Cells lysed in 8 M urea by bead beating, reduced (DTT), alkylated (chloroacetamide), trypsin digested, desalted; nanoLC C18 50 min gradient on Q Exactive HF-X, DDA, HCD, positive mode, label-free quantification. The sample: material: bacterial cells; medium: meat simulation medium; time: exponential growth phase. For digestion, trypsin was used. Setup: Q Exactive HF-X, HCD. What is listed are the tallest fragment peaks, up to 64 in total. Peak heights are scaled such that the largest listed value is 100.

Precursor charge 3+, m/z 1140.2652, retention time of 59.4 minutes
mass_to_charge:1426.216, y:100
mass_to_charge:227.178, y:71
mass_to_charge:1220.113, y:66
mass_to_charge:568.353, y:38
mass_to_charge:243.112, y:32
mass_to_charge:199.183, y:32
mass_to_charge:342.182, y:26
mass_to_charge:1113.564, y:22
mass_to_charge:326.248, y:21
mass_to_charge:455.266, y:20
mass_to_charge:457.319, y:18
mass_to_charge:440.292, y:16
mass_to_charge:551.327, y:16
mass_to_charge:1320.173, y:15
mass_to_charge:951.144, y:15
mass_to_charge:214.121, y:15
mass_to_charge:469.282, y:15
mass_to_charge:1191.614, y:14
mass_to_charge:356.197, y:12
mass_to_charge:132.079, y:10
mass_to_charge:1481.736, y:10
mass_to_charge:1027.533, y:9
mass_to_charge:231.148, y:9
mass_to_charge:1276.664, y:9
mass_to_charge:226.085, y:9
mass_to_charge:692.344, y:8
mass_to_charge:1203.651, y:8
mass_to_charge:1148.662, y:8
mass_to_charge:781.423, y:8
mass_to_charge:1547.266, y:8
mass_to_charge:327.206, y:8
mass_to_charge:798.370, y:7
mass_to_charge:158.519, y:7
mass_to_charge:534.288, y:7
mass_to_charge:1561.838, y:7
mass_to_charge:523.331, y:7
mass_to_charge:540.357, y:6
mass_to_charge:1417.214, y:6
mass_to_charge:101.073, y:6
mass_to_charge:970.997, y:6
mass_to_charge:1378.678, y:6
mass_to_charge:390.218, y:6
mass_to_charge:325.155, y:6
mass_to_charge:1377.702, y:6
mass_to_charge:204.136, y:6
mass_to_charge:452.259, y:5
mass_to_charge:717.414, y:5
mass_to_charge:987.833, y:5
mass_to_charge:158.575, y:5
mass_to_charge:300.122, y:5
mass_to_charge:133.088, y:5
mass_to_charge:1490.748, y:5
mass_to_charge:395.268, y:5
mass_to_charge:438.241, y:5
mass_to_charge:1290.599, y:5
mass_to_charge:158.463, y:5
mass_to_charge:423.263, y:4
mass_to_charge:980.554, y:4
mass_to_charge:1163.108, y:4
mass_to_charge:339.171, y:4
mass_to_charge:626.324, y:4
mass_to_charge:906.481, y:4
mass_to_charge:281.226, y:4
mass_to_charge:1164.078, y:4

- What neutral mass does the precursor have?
  3417.774 Da, i.e. (m/z − 1.00728) × 3.

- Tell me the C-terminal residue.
  K (lysine).

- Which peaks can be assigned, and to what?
  204.136 y2, 390.218 y3, 692.344 y7, 906.481 y9, 1203.651 y12, 1561.838 y15, 781.423 y15²⁺, 970.997 y18²⁺, 1027.533 y19²⁺, 1113.564 y21²⁺, 1163.108 y22²⁺, 1191.614 y23²⁺, 1220.113 y24²⁺, 1276.664 y25²⁺, 1320.173 y26²⁺, 1377.702 y27²⁺, 1426.216 y28²⁺, 1547.266 y30²⁺, 227.178 b2, 326.248 b3, 440.292 b4, 568.353 b5, 980.554 b9, 1417.214 y28-H2O²⁺, 1481.736 y29-NH3²⁺, 423.263 b4-NH3, 551.327 b5-NH3, 199.183 a2, 540.357 a5, 214.121 int(VN), 243.112 int(NQ), 300.122 int(PDS), 327.206 int(LVN), 342.182 int(VNQ), 455.266 int(LVNQ), 101.073 imm(Q)

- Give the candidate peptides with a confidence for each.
  1. ILVNQPDSIGGVGDIYTDAMRPSLTLGTGSWGK, 0.99

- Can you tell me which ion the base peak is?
  What appears at m/z 1426.216 is y28²⁺, namely the last 28 residues (PDSIGGVGDIYTDAMRPSLTLGTGSWGK), charge 2+.